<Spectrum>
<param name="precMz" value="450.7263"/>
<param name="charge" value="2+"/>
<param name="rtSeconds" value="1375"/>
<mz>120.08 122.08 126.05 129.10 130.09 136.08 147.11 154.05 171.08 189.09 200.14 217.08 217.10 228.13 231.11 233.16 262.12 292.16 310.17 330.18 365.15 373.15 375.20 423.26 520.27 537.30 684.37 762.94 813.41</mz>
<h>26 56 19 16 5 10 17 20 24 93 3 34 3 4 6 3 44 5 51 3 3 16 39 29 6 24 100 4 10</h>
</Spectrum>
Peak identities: 120.08 F immonium | 129.10 y1-H2O | 130.09 y1-NH3 | 136.08 Y immonium | 147.11 y1 | 189.09 a2 | 200.14 internal NL-CO | 217.08 b2 | 228.13 internal NL | 262.12 internal FN | 292.16 y2-H2O | 310.17 y2 | 375.20 internal FNL | 423.26 y3 | 520.27 y4-NH3 | 537.30 y4 | 684.37 y5 | 813.41 y6
Best hit: SEFNLYK
Confidence: 99%
Modified residues: none
Error: -0.9 ppm
Explained intensity: 77%
Cleavages seen: 6 of 6
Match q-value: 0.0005
Taxon: Spironucleus salmonicida
Order not fixed by the main ion series: none

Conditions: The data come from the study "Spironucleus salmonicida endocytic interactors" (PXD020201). The material is from Spironucleus salmonicida. Conditions of this sample: extract: native anti-HA co-immunoprecipitation eluate. Proteolysis: trypsin. Data acquired on Orbitrap Fusion Lumos.